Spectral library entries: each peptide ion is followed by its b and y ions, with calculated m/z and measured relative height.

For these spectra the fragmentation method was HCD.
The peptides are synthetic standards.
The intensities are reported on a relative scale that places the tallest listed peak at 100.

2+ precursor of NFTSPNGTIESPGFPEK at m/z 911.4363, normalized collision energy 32
147.113  11 y1
262.119  83 b2
363.166  20 b3
373.208  100 y3
520.277  9 y4
577.298  10 y5
674.351  96 y6
686.841  32 y13²⁺
761.383  54 y7
890.425  34 y8
1003.509  30 y9
1104.557  16 y10
1161.579  33 y11
1275.622  21 y12
1372.674  93 y13
1459.706  21 y14
1560.754  12 y15

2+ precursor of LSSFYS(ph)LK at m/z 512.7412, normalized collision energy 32
147.113  40 y1
201.123  94 b2
260.197  28 y2
288.155  4 b3
369.167  5 y5²⁺
427.195  17 y3
590.259  21 y4
737.327  25 y5
824.359  81 y6
911.391  100 y7

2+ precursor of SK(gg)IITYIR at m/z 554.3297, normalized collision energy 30
175.119  7 y1
288.203  4 y2
330.177  19 b2
443.261  19 b3
451.266  9 y3
510.814  7 y7²⁺
552.314  32 y4
556.345  4 b4
657.393  1 b5
665.398  62 y5
778.482  100 y6
820.456  1 b6

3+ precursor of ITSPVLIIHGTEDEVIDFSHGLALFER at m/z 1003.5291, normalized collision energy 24
175.119  33 y1
215.139  20 b2
304.162  16 y2
451.230  13 y3
471.761  33 y8²⁺
498.292  29 b5
515.277  11 y9²⁺
564.314  11 y4
588.812  44 y10²⁺
611.376  44 b6
635.351  24 y5
646.325  13 y11²⁺
702.867  24 y12²⁺
724.460  29 b7
753.396  22 b14²⁺
805.457  64 y7
816.923  9 y14²⁺
837.544  22 b8
874.436  13 y15²⁺
942.516  49 y8
974.603  29 b9
990.520  9 b18²⁺
1017.992  73 y18²⁺
1029.548  29 y9
1086.521  100 y19²⁺
1102.565  11 b20²⁺
1143.063  98 y20²⁺
1176.616  18 y10
1187.618  22 b22²⁺
1199.605  60 y21²⁺
1256.148  24 y22²⁺
1279.679  22 b24²⁺
1291.643  24 y11
1354.208  31 y24²⁺
1376.742  16 b13
1397.724  18 y25²⁺
1404.727  16 y12

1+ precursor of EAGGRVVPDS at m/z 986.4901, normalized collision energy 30
318.130  6 y3
417.198  4 y4
471.231  13 b5
570.299  7 b6
669.368  16 b7
786.410  2 y8
857.448  19 y9
881.448  100 b9

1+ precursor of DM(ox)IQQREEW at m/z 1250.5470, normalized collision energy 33
263.070  50 b2
334.140  5 y2
376.154  27 b3
504.212  18 b4
619.283  27 y4
632.271  14 b5
747.342  27 y5
788.372  18 b6
875.401  23 y6
917.415  9 b7
988.485  36 y7
1046.457  36 b8
1135.520  100 y8

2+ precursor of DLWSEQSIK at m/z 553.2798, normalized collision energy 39
147.113  73 y1
229.118  24 b2
260.197  30 y2
347.229  33 y3
415.198  3 b3
475.287  21 y4
604.330  27 y5
691.362  100 y6
877.441  45 y7

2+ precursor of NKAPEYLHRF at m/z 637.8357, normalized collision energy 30
243.145  30 b2
314.182  47 b3
322.187  3 y2
459.246  4 y3
481.248  9 y7²⁺
516.767  6 y8²⁺
572.330  2 y4
580.814  5 y9²⁺
735.394  7 y5
864.436  4 y6
961.489  100 y7
1032.526  39 y8

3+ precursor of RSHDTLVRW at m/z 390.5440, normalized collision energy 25
191.103  42 b3²⁺
205.097  2 y1
244.140  5 b2
248.617  100 b4²⁺
287.179  3 y4²⁺
299.141  57 b5²⁺
337.703  2 y5²⁺
355.683  7 b6²⁺
361.198  12 y2
381.199  32 b3
405.217  1 b7²⁺
460.267  55 y3
463.746  2 y7²⁺
483.267  5 b8²⁺
496.226  12 b4
573.351  40 y4
597.274  9 b5
674.398  30 y5
710.358  2 b6
789.425  13 y6

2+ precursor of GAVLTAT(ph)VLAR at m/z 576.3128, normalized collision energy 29
129.066  4 b2
175.119  18 y1
228.134  100 b3
246.156  30 y2
341.218  15 b4
359.240  37 y3
406.207  6 y7²⁺
442.266  9 b5
458.309  24 y4
462.749  16 y8²⁺
547.802  13 y10²⁺
639.323  8 y5
710.360  25 y6
793.386  3 b8
811.407  93 y7
906.470  9 b9
924.491  51 y8
1023.560  5 y9

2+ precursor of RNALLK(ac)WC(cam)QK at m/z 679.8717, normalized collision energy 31
147.113  24 y1
275.171  19 y2
342.188  3 b3
369.735  19 b6²⁺
435.202  39 y3
455.272  19 b4
462.774  9 b7²⁺
542.790  5 b8²⁺
568.357  39 b5
621.281  34 y4
738.462  100 b6
791.387  20 y5
904.471  4 y6
924.541  68 b7
1084.572  39 b8
1212.631  25 b9

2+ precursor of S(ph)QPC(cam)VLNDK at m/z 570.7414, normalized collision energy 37
147.113  21 y1
262.140  16 y2
376.183  32 y3
423.213  58 y7²⁺
489.267  43 y4
588.335  30 y5
748.366  40 y6
845.419  100 y7

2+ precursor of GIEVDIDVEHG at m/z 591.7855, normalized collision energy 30
171.113  100 b2
213.098  63 y2
300.155  75 b3
335.164  4 y6²⁺
342.141  33 y3
399.224  11 b4
441.209  22 y4
442.211  5 y8²⁺
514.251  3 b5
556.236  70 y5
669.320  39 y6
784.347  87 y7
883.416  69 y8
1012.458  52 y9

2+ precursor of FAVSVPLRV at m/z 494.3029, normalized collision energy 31
219.113  77 b2
242.666  4 y4²⁺
274.187  2 y2
292.200  2 y5²⁺
318.181  7 b3
385.250  9 y7²⁺
387.271  1 y3
405.213  6 b4
484.324  90 y4
583.393  20 y5
670.425  100 y6
769.493  55 y7
840.530  15 y8